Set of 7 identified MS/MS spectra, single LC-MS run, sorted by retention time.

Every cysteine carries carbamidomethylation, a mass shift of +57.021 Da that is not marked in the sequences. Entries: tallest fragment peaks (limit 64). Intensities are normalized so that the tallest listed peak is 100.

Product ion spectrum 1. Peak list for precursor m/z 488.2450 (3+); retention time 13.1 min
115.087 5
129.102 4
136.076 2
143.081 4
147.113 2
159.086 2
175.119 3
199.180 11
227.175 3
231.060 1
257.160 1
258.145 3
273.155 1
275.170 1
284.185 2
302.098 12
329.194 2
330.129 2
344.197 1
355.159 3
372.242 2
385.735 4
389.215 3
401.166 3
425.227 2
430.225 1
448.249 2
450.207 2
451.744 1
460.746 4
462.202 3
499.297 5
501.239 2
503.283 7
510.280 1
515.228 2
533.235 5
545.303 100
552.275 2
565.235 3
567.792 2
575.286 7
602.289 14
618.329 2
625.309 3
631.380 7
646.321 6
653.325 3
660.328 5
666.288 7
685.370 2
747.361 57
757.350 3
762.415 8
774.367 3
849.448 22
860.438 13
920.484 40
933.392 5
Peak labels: 115.087 [a2]; 129.102 [y1-H2O]; 143.081 [b2]; 147.113 [y1]; 257.160 [y2-H2O]; 258.145 [y2-NH3]; 275.170 [y2]; 302.098 [int. ADD]; 330.129 [int. DDV]; 401.166 [int. ADDV]; 425.227 [y7(2+)]; 451.744 [y8-H2O(2+)]; 460.746 [y8(2+)]; 462.202 [int. SMKD]; 503.283 [y4]; 510.280 [y9(2+)]; 567.792 [y10(2+)]; 625.309 [y11(2+)]; 631.380 [y5]; 762.415 [y6]; 849.448 [y7]; 920.484 [y8]
Proposed peptide: AAADDVASMKDIQK
Certainty: very high, 99%

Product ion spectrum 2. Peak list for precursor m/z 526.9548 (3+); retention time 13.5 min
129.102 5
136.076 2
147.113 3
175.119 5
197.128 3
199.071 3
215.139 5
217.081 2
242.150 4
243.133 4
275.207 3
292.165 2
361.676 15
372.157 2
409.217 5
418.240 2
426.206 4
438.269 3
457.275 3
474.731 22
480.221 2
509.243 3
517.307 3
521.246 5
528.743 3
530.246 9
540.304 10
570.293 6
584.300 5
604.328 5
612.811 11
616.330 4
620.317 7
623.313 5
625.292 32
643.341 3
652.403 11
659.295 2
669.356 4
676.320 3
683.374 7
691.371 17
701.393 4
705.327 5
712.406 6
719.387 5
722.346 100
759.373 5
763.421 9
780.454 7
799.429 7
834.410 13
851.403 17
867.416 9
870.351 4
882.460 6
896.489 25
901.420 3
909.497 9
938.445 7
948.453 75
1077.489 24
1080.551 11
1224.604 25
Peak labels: 129.102 [y1-H2O]; 136.076 [imm(Y)]; 147.113 [y1]; 242.150 [b3]; 275.207 [y2]; 438.269 [y3]; 584.300 [y10(2+)]; 612.811 [y11(2+)]; 652.403 [y5]; 669.356 [y12(2+)]; 763.421 [y6-NH3]; 780.454 [y6]; 909.497 [y7]; 1080.551 [y9]; 1224.604 [y11]
Proposed peptide: AAVLGSGNEQLTYKK
Certainty: very high, 99%

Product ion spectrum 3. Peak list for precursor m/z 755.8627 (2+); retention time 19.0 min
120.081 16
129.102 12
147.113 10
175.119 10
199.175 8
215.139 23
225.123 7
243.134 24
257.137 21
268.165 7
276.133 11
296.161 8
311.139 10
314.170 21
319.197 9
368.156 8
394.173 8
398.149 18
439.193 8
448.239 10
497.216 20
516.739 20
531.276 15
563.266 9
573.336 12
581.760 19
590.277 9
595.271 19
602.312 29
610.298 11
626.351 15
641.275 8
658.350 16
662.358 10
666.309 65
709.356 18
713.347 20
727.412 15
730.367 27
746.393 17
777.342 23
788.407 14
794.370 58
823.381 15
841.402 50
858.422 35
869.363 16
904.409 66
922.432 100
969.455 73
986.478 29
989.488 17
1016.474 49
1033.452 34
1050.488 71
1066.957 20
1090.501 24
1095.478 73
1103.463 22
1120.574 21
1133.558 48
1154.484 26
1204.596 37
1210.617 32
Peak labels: 120.081 [imm(F)]; 129.102 [y1-H2O]; 147.113 [y1]; 215.139 [a2]; 225.123 [b2-H2O]; 243.134 [b2]; 296.161 [b3-H2O]; 314.170 [b3]; 319.197 [y3]; 448.239 [y4]; 516.739 [y9-H2O(2+)]; 531.276 [y5-CH4SO]; 590.277 [y10-H2O(2+)]; 595.271 [y5]; 602.312 [y6-CH4SO]; 666.309 [y6]; 730.367 [y7-CH4SO]; 777.342 [y7-NH3]; 794.370 [y7]; 922.432 [y8]; 1033.452 [y9-NH3]; 1050.488 [y9]; 1133.558 [y10-CH4SO]; 1204.596 [y11-CH4SO]
Proposed peptide: ELAFQQQAM(+15.99)EATK
Certainty: very high, 99%

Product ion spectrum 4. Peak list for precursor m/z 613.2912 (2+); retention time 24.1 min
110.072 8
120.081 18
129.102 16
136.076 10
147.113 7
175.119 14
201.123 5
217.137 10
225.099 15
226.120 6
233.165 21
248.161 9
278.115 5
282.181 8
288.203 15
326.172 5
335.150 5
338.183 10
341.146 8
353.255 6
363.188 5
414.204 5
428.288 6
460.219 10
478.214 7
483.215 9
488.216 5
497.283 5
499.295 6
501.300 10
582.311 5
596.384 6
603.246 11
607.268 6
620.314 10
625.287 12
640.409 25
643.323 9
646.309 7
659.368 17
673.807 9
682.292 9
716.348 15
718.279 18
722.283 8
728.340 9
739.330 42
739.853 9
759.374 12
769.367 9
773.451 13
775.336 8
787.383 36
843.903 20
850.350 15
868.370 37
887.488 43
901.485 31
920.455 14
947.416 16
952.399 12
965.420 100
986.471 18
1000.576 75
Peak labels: 120.081 [imm(F)]; 129.102 [y1-H2O]; 147.113 [y1]; 233.165 [a2]; 248.161 [y2]; 341.146 [int. PEN]; 363.188 [y3]; 478.214 [y4]; 483.215 [y8(2+)]; 488.216 [int. PENF]; 603.246 [int. PENFD]; 607.268 [y5-H2O]; 625.287 [y5]; 739.330 [y6]; 850.350 [y7-H2O]; 868.370 [y7]; 947.416 [y8-H2O]; 965.420 [y8]
Proposed peptide: FLPENFDDTK
Certainty: very high, 99%

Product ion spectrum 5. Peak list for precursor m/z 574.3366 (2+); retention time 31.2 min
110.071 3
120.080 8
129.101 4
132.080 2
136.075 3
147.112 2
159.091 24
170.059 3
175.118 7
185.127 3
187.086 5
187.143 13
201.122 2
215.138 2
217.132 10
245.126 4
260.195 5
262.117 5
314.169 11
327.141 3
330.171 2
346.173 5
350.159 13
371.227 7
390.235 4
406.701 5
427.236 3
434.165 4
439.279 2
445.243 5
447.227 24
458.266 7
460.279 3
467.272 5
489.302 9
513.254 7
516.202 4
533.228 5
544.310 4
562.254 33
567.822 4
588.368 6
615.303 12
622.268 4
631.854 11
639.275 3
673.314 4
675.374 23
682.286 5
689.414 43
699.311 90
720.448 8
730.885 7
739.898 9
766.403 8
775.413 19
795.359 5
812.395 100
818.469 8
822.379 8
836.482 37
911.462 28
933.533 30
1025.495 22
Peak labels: 120.080 [imm(F)]; 129.101 [y1-H2O]; 147.112 [y1]; 187.143 [a2]; 201.122 [y2-NH3]; 215.138 [b2]; 346.173 [int. PFT]; 371.227 [int. TVVA]; 390.235 [y4]; 445.243 [int. PFTV]; 458.266 [y9-H2O(2+)]; 467.272 [y9(2+)]; 489.302 [y5]; 544.310 [int. PFTVV]; 588.368 [y6]; 689.414 [y7]; 818.469 [y8-H2O]; 836.482 [y8]; 933.533 [y9]
Proposed peptide: TIPFTVVATAK
Certainty: very high, 99%

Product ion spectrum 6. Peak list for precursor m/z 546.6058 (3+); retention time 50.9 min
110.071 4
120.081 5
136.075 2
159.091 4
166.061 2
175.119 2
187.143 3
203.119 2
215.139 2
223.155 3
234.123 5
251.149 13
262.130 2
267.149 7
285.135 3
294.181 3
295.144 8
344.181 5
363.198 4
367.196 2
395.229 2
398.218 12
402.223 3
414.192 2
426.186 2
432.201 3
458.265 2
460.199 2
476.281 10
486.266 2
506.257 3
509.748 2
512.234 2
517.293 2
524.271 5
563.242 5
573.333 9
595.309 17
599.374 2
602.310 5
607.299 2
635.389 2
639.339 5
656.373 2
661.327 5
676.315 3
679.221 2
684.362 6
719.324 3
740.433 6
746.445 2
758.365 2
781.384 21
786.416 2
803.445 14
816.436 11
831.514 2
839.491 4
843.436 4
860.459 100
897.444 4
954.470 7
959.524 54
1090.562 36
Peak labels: 120.081 [imm(F)]; 159.091 [imm(W)]; 187.143 [a2]; 215.139 [b2]; 294.181 [y2]; 344.181 [b3]; 395.229 [y3]; 506.257 [y4-H2O]; 524.271 [y4]; 595.309 [y5]; 781.384 [y6]
Proposed peptide: TLEVAEDVWAETFK
Certainty: very high, 99%

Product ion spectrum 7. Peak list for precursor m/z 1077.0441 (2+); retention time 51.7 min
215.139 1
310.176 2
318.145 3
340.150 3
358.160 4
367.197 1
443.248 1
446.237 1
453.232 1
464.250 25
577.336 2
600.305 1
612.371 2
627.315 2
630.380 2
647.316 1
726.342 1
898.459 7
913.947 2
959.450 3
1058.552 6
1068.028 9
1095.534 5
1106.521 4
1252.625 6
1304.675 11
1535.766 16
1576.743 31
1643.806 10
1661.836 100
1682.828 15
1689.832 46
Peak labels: 215.139 [a2]; 310.176 [y2]; 318.145 [int. PGY]; 340.150 [b3-H2O]; 358.160 [b3]; 367.197 [y3]; 446.237 [y4-H2O]; 453.232 [b4-H2O]; 464.250 [y4]; 577.336 [y5]; 600.305 [b5-H2O]; 898.459 [y15(2+)]; 913.947 [b16-NH3(2+)]; 1058.552 [b9]; 1068.028 [precursor-H2O(2+)]; 1095.534 [y9]; 1535.766 [y13]; 1576.743 [b13]; 1661.836 [a14]; 1682.828 [y14]; 1689.832 [b14]
Proposed peptide: ELDLFANVRPCFNLPGYK
Certainty: high, 90%

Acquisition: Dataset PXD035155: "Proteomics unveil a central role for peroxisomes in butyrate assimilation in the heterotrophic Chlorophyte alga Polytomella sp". The sample was taken from Polytomella sp. SAG 198.80. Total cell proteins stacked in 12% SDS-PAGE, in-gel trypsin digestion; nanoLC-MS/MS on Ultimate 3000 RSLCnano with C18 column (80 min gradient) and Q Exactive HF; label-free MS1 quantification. Sample conditions: strain: SAG 198.80; material: cells; medium: HAP medium with acetate (1 gC/L); time: exponential growth phase. The enzyme used for digestion was trypsin. Instrument for these spectra: Q Exactive HF.